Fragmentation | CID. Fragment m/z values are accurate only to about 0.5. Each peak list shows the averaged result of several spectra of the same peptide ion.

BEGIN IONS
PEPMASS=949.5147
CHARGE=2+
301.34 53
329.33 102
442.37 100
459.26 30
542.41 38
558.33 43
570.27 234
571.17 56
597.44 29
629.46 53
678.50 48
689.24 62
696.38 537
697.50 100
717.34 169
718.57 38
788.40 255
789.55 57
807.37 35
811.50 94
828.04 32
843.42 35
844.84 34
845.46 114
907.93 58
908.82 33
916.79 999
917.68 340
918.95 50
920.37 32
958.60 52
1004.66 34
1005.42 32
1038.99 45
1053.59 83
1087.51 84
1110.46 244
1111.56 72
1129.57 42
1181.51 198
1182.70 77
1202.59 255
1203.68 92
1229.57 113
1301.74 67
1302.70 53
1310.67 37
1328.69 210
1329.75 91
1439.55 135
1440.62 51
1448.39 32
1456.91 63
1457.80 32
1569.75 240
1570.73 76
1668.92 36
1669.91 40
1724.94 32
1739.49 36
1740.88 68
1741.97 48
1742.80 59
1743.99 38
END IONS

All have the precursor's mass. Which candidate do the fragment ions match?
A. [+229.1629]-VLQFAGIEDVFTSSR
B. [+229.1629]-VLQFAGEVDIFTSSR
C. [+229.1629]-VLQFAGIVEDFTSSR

The answer is A. The number of matched b and y ions is 20 for A, 15 for B and 16 for C.

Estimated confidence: firm
Assignments: 597.44 (y5); 696.38 (y6); 811.50 (y7); 1053.59 (y9); 1110.46 (y10); 1181.51 (y11); 1328.69 (y12); 1569.75 (y14); 329.33 (b1); 442.37 (b2); 570.27 (b3); 717.34 (b4); 788.40 (b5); 845.46 (b6); 958.60 (b7); 1087.51 (b8); 1202.59 (b9); 1301.74 (b10); 1310.67 (y12-H2O); 1439.55 (y13-NH3); 301.34 (a1); 542.41 (a3); 571.17 (b3 13C); 697.50 (y6 13C); 789.55 (b5 13C); 1111.56 (y10 13C); 1182.70 (y11 13C); 1203.68 (b9 13C); 1302.70 (b10 13C); 1329.75 (y12 13C); 1440.62 (y13-NH3 13C); 1570.73 (y14 13C)